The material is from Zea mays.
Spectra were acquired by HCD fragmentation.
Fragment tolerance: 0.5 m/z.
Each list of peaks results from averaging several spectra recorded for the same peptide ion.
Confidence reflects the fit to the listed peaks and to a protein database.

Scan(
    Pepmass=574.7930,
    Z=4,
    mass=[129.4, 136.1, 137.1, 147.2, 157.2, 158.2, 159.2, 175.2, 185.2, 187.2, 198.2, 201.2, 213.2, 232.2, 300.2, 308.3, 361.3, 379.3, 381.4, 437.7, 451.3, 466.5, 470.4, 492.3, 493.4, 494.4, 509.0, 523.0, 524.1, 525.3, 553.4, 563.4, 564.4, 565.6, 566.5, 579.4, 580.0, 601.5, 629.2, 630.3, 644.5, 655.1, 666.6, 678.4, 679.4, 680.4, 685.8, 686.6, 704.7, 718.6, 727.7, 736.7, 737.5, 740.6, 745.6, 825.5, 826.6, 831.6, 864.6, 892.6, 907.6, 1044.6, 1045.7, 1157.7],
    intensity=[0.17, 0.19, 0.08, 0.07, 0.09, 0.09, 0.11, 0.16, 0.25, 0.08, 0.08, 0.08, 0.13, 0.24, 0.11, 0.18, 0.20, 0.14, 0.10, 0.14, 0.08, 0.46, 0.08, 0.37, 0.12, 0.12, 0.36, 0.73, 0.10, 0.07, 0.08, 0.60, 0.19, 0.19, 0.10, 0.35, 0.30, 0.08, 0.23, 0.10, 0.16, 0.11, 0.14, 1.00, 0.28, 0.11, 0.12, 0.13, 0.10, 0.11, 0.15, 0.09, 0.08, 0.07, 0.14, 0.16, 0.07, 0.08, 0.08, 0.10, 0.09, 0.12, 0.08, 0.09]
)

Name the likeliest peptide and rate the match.
IGHAIASSHGLIVNTFDAMEGR, probability 99%

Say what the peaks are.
[(157.2, "y1-H2O"), (175.2, "y1"), (232.2, "y2"), (308.3, "b3"), (361.3, "y3"), (379.3, "b4"), (466.5, "b10^2"), (492.3, "y4"), (493.4, "y4 iso1"), (523.0, "b11^2"), (563.4, "y5 or b6"), (579.4, "b12^2"), (629.2, "b13^2"), (678.4, "y6"), (679.4, "y6 iso1"), (685.8, "b14^2"), (727.7, "b15-H2O^2"), (736.7, "b15^2"), (825.5, "y7"), (826.6, "y7 iso1"), (1044.6, "b11"), (1045.7, "b11 iso1"), (1157.7, "b12")]